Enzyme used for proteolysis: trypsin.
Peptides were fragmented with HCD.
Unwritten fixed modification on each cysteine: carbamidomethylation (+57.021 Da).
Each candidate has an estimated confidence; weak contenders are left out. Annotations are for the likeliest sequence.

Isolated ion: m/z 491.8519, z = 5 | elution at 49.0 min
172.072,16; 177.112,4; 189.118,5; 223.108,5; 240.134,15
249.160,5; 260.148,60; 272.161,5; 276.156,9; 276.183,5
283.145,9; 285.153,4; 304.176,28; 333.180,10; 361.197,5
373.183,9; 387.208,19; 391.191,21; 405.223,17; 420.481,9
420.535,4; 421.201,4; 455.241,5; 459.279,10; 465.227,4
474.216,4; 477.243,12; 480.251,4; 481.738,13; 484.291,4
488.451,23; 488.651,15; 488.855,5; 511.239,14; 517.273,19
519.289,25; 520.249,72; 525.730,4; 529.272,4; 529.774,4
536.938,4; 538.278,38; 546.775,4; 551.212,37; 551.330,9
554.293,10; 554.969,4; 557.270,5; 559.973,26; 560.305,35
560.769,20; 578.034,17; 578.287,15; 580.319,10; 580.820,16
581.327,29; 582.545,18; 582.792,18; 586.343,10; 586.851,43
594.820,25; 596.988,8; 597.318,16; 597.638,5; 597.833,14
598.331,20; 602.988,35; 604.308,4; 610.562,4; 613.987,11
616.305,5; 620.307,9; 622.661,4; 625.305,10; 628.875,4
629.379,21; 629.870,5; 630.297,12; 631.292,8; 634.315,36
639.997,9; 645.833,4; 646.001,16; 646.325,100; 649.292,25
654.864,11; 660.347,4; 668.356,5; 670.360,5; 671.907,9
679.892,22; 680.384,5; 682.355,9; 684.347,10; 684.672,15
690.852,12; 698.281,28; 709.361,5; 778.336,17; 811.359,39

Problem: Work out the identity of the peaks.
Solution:
  260.15 y4++
  276.18 a2+
  283.15 y7+++
  304.18 b2+
  373.18 int. ESR
  387.21 b3-H2O+
  405.22 b3+
  481.74 y8++
  488.45 p-NH3^5
  488.65 p-NH3^5 isotope
  488.86 p-NH3^5 2nd isotope
  511.24 b8++
  519.29 y4+
  520.25 b4+
  529.27 y9-H2O++
  529.77 y9-NH3++
  536.94 b13+++
  538.28 y9++
  559.97 y14+++
  560.31 y14+++ isotope
  560.77 b9++
  594.82 y10++
  602.99 y15+++
  616.31 y5-H2O+
  625.31 b10-H2O++
  631.29 b5-H2O+
  634.32 y5+
  646.00 y16+++
  646.33 b16+++
  649.29 b5+
  668.36 y11++
  684.35 y17+++
  690.85 b11++
  778.34 b6+

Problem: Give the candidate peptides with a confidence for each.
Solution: RFTDEESRVFLLDRGN[Deamidated]TRDK
Probability correct: 99%

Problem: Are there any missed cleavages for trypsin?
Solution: Cleavage was missed after R1, R8, R14 and R18, for a total of 4.